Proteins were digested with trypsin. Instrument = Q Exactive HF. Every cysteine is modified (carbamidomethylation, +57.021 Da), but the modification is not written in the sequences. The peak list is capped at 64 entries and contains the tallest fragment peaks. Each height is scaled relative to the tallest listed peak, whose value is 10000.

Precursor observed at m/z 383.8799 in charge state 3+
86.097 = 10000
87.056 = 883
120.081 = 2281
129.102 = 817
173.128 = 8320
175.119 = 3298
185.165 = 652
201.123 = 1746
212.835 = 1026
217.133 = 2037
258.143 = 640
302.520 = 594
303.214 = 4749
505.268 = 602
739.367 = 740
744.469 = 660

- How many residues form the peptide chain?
  It contains 10 residues.

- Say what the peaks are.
  imm. L/I = 86.097 | imm. F = 120.081 | a(2) = 173.128 | y(1) = 175.119 | b(2) = 201.123 | y(2) = 303.214 | y(4) = 505.268 | y(6) = 739.367

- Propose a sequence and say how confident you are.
  SLIPFSSDKR
How sure: 99%
Other possibilities: nothing close

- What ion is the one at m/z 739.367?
  At m/z 739.367 the ion is y(6), which denotes the last 6 residues (FSSDKR), charge 1+.